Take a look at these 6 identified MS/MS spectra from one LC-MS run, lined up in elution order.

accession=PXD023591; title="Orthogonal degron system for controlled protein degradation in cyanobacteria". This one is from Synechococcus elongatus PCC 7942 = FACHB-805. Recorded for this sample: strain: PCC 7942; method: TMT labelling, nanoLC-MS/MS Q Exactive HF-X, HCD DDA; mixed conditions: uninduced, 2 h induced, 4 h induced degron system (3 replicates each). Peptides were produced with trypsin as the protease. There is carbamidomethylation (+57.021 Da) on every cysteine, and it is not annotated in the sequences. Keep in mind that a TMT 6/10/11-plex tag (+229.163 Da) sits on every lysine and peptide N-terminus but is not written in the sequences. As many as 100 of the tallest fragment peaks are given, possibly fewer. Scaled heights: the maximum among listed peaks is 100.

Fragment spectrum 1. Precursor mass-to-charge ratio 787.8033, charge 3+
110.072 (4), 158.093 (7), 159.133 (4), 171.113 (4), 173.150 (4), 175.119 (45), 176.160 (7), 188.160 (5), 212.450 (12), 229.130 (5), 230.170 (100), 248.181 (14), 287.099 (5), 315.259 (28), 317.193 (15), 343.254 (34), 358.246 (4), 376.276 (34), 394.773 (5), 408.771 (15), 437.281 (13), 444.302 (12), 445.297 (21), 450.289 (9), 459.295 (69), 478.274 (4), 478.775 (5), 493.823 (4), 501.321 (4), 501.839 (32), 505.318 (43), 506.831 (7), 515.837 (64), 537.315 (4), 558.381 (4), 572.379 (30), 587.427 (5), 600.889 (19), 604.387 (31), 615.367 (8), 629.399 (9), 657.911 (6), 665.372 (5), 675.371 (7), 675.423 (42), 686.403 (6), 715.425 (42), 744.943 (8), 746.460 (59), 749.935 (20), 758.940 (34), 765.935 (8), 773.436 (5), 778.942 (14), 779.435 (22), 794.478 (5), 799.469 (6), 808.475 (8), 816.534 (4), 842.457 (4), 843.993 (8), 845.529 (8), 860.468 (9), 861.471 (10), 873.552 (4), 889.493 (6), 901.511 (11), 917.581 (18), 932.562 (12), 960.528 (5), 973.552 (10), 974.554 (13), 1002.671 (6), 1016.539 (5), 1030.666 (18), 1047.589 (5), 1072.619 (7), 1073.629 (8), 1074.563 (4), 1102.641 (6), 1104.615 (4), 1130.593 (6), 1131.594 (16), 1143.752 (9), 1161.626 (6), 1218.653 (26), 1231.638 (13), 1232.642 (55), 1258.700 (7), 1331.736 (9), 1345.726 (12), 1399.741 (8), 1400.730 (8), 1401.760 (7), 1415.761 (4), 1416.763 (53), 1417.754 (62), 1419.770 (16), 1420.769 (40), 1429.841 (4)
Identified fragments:
- 171.113: int IG
- 230.170: whole tag
- 287.099: int GGGD
- 358.246: b3^2
- 376.276: y1
- 408.771: b4^2
- 450.289: b5-18^2
- 459.295: b5^2
- 505.318: y2
- 506.831: b6-18^2
- 515.837: b6^2
- 572.379: b7^2
- 587.427: b1
- 600.889: b8^2
- 604.387: y3
- 629.399: b9^2
- 657.911: b10^2
- 675.423: y4
- 715.425: b11^2
- 746.460: y5
- 749.935: b12-18^2
- 758.940: b12^2
- 773.436: y14^2
- 799.469: b13-18^2
- 808.475: b13^2
- 816.534: b4
- 843.993: b14^2
- 845.529: y6
- 917.581: b5
- 932.562: y7
- 1002.671: a6
- 1030.666: b6
- 1047.589: y8
- 1104.615: y9
- 1143.752: b7
- 1161.626: y10
- 1218.653: y11
- 1331.736: y12
- 1429.841: b11
Best candidate: KGATTIIGGGDSVAAVEK
Est. probability: 99%
Likely interfering peptide: ITGNASSIVANAAR/2 at m/z 787.45, with y1 175.119, y3 317.193, b2 444.302, b3 501.321, b4 615.367, b5 686.403, b7 860.468, b8 973.552, b9 1072.619, y12 1130.593, y13 1231.638

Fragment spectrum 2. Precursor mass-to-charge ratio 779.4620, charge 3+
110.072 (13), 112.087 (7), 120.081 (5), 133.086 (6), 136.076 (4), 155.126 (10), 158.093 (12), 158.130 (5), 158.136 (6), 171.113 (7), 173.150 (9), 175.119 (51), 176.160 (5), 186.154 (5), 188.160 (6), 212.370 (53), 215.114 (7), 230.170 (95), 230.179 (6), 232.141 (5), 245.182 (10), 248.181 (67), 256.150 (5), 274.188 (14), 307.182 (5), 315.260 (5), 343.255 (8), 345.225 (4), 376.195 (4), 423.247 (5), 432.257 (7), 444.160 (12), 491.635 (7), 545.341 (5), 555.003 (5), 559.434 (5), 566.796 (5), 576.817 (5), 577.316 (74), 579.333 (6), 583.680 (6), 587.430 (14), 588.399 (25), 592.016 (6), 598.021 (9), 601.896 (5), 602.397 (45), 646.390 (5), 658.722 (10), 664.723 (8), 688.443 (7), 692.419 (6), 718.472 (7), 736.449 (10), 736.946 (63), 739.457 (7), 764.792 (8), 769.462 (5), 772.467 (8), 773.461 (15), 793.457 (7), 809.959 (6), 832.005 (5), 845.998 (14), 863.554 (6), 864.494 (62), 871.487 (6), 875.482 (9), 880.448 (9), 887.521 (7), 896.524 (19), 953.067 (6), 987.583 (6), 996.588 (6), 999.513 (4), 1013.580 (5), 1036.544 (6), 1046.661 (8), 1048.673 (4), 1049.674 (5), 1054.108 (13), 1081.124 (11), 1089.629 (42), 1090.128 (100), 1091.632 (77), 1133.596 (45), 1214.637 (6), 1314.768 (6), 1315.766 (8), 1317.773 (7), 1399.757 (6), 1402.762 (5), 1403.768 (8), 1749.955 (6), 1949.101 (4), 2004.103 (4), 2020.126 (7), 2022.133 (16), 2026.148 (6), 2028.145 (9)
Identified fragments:
- 112.087: immonium R-17
- 120.081: immonium F
- 158.093: y1-17
- 175.119: y1
- 215.114: y2-17
- 230.170: whole tag
- 232.141: y2
- 345.225: y3
- 432.257: y4
- 545.341: y5
- 559.434: a1
- 587.430: b1
- 602.397: b5^2
- 646.390: y6
- 718.472: b2
- 736.946: b8^2
- 772.467: b9^2
- 773.461: precursor-18^3
- 793.457: y7
- 809.959: y14^2
- 845.998: b10^2
- 864.494: y8
- 875.482: y15^2
- 887.521: b11-18^2
- 896.524: b11^2
- 953.067: b12^2
- 987.583: b13-18^2
- 996.588: b13^2
- 1036.544: y10
- 1133.596: y11
- 1749.955: y15
Best candidate: KMGAKPGDAFTISLGR
Est. probability: 99%

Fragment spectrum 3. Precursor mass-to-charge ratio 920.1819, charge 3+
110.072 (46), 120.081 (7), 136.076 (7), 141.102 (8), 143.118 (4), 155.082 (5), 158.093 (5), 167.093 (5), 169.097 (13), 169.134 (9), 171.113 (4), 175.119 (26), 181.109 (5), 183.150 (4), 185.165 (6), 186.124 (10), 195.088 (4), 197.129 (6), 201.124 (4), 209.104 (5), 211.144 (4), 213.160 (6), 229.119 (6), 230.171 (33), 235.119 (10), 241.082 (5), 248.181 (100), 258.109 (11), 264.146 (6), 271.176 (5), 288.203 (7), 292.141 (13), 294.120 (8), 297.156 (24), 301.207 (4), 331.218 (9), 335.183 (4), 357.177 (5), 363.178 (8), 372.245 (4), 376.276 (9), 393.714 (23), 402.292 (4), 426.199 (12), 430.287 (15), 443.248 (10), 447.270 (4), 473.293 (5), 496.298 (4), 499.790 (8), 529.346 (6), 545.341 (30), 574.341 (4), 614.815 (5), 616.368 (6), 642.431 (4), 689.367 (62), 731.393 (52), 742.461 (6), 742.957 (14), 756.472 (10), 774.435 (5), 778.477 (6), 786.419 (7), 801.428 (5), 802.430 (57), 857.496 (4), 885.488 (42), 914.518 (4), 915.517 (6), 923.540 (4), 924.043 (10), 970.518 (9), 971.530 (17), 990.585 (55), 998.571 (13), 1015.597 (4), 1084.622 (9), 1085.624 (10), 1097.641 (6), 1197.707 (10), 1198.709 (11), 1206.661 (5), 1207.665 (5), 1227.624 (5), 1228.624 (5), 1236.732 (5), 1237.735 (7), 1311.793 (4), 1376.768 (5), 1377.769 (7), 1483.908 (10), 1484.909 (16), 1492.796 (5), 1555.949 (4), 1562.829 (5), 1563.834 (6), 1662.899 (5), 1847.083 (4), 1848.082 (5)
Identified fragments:
- 110.072: immonium H
- 158.093: y1-17
- 175.119: y1
- 230.171: whole tag
- 271.176: y2-17
- 288.203: y2
- 301.207: b1
- 357.177: int ADGI
- 372.245: b2
- 447.270: y8^2
- 473.293: b3
- 529.346: y5
- 574.341: b4
- 642.431: y6
- 689.367: b5
- 756.472: y7
- 786.419: b6
- 857.496: a7
- 885.488: b7
- 990.585: y9
- 998.571: b8
- 1097.641: b9
- 1206.661: y11
- 1207.665: y11 13C
- 1376.768: y13
- 1377.769: y13 13C
- 1562.829: y15
- 1563.834: y15 13C
Best candidate: AATTDPVIVVADGITDPHNLGAIIR
Est. probability: 99%

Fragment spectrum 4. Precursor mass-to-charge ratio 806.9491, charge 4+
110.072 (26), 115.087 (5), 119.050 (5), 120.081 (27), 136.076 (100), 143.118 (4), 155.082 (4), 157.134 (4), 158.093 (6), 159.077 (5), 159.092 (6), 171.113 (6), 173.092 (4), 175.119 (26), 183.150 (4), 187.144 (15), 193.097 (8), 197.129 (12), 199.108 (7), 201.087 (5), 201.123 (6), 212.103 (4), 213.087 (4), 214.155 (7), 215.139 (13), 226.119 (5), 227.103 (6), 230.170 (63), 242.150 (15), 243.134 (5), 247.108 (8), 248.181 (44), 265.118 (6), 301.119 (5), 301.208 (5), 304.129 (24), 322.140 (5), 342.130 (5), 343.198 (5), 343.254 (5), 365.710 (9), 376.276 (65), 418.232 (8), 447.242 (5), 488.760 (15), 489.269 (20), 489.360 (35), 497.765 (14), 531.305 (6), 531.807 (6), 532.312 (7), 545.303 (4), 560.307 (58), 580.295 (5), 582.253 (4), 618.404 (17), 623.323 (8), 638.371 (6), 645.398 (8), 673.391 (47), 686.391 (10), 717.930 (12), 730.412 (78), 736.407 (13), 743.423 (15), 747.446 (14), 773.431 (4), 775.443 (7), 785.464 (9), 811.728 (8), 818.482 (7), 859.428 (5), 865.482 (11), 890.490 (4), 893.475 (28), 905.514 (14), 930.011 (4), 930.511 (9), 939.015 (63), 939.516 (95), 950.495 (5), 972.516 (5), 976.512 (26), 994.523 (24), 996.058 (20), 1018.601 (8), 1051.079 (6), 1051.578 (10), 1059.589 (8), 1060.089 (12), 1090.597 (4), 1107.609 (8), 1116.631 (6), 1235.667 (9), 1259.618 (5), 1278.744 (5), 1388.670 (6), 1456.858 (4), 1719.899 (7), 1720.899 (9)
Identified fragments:
- 120.081: immonium F
- 136.076: immonium Y
- 143.118: int LG-28
- 159.077: int SA
- 171.113: int LG
- 173.092: int AE-28
- 187.144: int TL-28
- 197.129: int TL-18
- 199.108: int PT
- 201.087: int AE
- 201.123: int LS
- 214.155: int LQ-28
- 215.139: int TL
- 230.170: whole tag
- 242.150: int LQ
- 243.134: int EL
- 247.108: int YT-18
- 265.118: int YT
- 304.129: int GYT-18
- 322.140: int GYT
- 343.198: int TLQ
- 365.710: y4-17^2
- 376.276: y1
- 418.232: b2
- 489.269: b3
- 489.360: y2
- 532.312: a4
- 560.307: b4
- 618.404: y3
- 645.398: a5
- 673.391: b5
- 717.930: y10^2
- 730.412: b6
- 747.446: y4
- 775.443: y11^2
- 818.482: y5
- 865.482: a7
- 890.490: y13^2
- 893.475: b7
- 905.514: y6
- 930.011: y14-18^2
- 930.511: y14-18^2 13C
- 939.015: y14^2
- 939.516: y14^2 13C
- 976.512: b8-18
- 994.523: b8
- 1018.601: y7
- 1051.079: y16-17^2
- 1051.578: y16-17^2 13C
- 1059.589: y16^2
- 1060.089: y16^2 13C
- 1107.609: b9
- 1235.667: b10
- 1278.744: y9
Best candidate: GMAALGYTLQLPTEDRFLLSAEELK
Est. probability: 99%

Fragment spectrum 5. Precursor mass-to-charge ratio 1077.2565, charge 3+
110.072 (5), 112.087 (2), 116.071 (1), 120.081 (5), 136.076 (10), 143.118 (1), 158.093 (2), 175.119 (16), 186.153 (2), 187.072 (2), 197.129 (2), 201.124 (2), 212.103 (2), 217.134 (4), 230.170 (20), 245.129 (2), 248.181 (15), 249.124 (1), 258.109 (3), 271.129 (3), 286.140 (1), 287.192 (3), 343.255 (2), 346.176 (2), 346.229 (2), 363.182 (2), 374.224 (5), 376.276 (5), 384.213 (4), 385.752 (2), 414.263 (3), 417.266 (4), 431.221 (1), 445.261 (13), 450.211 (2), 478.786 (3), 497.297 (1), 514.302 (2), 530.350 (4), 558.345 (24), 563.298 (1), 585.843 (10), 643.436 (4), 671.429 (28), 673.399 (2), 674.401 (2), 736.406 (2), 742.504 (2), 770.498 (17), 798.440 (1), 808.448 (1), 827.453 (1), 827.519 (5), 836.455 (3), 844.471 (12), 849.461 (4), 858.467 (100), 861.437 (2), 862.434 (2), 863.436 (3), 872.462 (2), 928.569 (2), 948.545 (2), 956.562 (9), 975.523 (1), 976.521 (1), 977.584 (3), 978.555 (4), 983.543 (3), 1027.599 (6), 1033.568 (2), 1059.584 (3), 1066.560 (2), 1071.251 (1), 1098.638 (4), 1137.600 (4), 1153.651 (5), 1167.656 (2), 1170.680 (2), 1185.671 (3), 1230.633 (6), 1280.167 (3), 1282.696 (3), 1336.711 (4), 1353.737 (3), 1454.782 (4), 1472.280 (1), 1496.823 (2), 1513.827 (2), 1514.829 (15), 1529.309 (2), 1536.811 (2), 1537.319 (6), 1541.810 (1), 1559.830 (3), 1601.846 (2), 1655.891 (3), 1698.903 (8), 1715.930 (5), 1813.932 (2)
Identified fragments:
- 112.087: immonium R-17
- 120.081: immonium F
- 158.093: y1-17
- 175.119: y1
- 187.072: int GE
- 201.124: int SL
- 217.134: int PF-28
- 230.170: whole tag
- 245.129: int PF
- 249.124: int FT
- 258.109: int GEA
- 286.140: int VGE
- 287.192: b1
- 346.176: int PFT
- 346.229: a2
- 363.182: y3
- 374.224: b2
- 417.266: a3
- 445.261: b3
- 450.211: y4
- 530.350: a4
- 558.345: b4
- 563.298: y5
- 585.843: y11^2
- 643.436: a5
- 671.429: b5
- 736.406: y14^2
- 742.504: a6
- 770.498: b6
- 827.453: y8-17
- 827.519: b7
- 844.471: y8
- 849.461: y16-18^2
- 858.467: y16^2
- 928.569: a8
- 956.562: b8
- 983.543: y9-17
- 1027.599: b9
- 1066.560: y20^2
- 1071.251: precursor-18^3
- 1098.638: b10
- 1137.600: y22^2
- 1153.651: y11-17
- 1167.656: b11-18
- 1170.680: y11
- 1185.671: b11
- 1230.633: y24^2
- 1280.167: y25^2
- 1282.696: y12-17
- 1336.711: y26^2
- 1353.737: y13-17
- 1454.782: y14-17
- 1472.280: y29^2
- 1496.823: b14-18
- 1514.829: b14
- 1601.846: y15-17
- 1698.903: y16-17
- 1715.930: y16
- 1813.932: y17-17
Best candidate: GSALLVGEAASLTDPFTAEGIRPALLSGMR
Est. probability: 99%

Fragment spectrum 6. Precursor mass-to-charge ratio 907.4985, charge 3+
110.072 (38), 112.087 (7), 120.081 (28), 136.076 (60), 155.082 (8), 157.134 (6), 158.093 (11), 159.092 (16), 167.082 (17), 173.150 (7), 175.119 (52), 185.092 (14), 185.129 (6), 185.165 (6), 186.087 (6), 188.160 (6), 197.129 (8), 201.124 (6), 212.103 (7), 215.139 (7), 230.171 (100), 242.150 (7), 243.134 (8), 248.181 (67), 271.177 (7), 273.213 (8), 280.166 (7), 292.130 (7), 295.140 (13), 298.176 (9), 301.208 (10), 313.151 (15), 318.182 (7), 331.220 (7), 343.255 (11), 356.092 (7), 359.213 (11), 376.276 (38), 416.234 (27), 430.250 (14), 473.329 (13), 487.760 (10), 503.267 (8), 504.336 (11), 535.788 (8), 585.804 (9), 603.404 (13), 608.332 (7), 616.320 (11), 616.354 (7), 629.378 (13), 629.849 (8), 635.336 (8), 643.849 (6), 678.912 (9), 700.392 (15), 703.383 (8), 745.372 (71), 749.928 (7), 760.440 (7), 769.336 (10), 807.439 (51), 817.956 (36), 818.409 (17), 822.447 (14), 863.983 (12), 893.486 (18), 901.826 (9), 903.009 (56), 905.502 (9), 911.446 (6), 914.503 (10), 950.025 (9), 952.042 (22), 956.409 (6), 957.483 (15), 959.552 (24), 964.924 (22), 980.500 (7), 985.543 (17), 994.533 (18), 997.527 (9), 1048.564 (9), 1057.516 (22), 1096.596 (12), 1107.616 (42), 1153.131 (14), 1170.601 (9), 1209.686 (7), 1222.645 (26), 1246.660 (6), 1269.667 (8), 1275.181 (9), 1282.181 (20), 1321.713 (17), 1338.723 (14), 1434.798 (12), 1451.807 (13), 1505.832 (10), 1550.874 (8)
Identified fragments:
- 112.087: immonium R-17
- 136.076: immonium Y
- 158.093: y1-17
- 175.119: y1
- 230.171: whole tag
- 271.177: y2-17
- 273.213: a1
- 301.208: b1
- 416.234: b2
- 487.760: b7^2
- 503.267: b3
- 535.788: b8-17^2
- 608.332: b9^2
- 616.354: b4
- 635.336: b10-17^2
- 643.849: b10^2
- 700.392: b11^2
- 703.383: b5
- 749.928: b12^2
- 807.439: b13^2
- 818.409: b6
- 822.447: y7
- 863.983: b14^2
- 893.486: y8
- 901.826: precursor-17^3
- 905.502: b15-18^2
- 914.503: b15^2
- 950.025: b16^2
- 952.042: y17^2
- 957.483: b7-17
- 985.543: b17^2
- 994.533: y9
- 1107.616: y10
- 1153.131: y21^2
- 1222.645: y11
- 1269.667: b10-17
- 1321.713: y12
- 1434.798: y13
- 1505.832: y14
Best candidate: ADSLSDRLQALVDLTAAYQTALR
Est. probability: 99%